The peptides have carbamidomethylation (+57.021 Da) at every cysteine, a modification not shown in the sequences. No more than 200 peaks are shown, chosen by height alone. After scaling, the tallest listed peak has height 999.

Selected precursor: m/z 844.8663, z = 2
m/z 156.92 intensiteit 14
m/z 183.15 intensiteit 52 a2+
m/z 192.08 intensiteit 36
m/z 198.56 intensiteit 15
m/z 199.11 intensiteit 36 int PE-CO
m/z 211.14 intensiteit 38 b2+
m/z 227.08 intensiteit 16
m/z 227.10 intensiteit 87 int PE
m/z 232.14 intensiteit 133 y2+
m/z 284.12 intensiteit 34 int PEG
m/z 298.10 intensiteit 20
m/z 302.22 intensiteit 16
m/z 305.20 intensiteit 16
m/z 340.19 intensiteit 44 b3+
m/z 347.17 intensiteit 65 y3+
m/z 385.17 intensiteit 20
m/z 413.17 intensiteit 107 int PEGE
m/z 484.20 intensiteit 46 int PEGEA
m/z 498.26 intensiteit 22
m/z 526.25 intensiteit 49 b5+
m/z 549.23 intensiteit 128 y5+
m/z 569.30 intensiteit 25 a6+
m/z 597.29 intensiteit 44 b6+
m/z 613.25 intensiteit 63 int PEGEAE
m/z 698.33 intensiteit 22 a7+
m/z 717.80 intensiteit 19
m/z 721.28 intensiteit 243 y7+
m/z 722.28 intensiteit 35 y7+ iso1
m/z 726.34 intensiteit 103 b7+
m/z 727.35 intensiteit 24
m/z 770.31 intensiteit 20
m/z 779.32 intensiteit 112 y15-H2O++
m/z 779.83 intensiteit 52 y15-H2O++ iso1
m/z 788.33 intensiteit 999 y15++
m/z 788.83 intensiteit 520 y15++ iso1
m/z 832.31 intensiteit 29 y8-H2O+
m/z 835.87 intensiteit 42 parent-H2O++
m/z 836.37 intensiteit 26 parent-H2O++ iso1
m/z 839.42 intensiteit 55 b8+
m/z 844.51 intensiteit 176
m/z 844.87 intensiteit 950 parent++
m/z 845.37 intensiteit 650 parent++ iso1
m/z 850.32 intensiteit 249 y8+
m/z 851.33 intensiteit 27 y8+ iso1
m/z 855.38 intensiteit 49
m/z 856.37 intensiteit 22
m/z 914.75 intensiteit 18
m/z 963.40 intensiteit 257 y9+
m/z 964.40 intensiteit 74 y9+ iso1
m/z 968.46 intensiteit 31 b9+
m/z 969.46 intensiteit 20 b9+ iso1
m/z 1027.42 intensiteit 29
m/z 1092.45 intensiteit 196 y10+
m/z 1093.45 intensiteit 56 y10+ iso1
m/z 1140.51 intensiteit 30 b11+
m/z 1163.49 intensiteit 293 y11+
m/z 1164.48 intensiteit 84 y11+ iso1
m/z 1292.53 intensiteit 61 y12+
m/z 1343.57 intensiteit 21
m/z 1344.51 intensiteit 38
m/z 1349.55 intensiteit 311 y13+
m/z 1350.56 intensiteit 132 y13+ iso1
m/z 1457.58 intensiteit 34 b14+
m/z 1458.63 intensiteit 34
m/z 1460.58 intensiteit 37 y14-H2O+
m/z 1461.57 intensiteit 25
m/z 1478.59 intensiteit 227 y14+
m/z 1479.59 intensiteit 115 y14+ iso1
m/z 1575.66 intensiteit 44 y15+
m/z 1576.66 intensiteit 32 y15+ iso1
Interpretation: IPEGEAELEGDSDDGR
Match probability: 99%
Other possibilities: none
PTMs: none | Calculated monoisotopic mass: 1687.7173 Da | Precursor error: +0.4 ppm | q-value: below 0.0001 | Species: Ferrimicrobium acidiphilum | Order not shown by the fragments: G10-D11, S12-D13, G15-R16

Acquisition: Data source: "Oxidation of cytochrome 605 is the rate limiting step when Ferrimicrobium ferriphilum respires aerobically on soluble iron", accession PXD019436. The sample was sourced from Ferrimicrobium acidiphilum DSM 19497. Peptides were generated by digestion with trypsin. Precursors were fragmented using HCD; instrument: Orbitrap Fusion.